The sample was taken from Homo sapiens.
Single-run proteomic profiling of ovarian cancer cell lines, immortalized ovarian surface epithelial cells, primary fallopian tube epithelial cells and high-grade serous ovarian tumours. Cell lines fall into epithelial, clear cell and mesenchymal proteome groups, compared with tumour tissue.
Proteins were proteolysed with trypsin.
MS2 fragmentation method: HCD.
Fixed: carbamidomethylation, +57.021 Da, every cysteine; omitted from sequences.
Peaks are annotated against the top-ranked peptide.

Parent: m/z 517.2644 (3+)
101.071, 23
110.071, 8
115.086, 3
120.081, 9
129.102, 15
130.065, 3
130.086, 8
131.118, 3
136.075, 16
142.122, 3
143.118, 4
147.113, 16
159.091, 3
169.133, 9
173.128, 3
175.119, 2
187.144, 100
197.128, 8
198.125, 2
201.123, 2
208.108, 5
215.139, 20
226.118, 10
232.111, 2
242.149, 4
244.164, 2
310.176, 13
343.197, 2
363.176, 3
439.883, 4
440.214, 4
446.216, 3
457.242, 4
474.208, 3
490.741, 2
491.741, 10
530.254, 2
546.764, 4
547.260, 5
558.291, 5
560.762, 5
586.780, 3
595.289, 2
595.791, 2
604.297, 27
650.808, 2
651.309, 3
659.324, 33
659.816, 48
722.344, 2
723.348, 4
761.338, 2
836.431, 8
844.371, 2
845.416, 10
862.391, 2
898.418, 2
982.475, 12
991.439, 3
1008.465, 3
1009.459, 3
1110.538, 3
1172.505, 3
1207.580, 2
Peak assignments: 101.071: Imm-Q | 110.071: Imm-H | 120.081: Imm-F | 129.102: y1-H2O | 130.086: y1-NH3 | 136.075: Imm-Y | 147.113: y1 | 159.091: Imm-W | 187.144: a2 | 197.128: b2-H2O | 198.125: int QP-CO | 215.139: b2 | 226.118: int QP | 242.149: int LQ | 310.176: y2 | 343.197: b3 | 363.176: int PQH | 440.214: y3-NH3 | 457.242: y3 | 491.741: y7++ | 546.764: y8-H2O++ | 547.260: y8-NH3++ | 558.291: y4 | 595.289: y9-H2O++ | 595.791: y9-H2O++ M+1 | 604.297: y9++ | 659.324: y10-H2O++ | 659.816: y10-NH3++ | 845.416: y6 | 982.475: y7 | 1110.538: y8 | 1207.580: y9
Match: TLQPQHWTTFYK
Probability: 0.99
Competing matches: none in contention
Calculated monoisotopic mass: 1548.7725 Da; Mass error: -0.7 ppm; Protein: Rho GTPase-activating protein 29 (ARHGAP29, Q52LW3); Protein's organism: Homo sapiens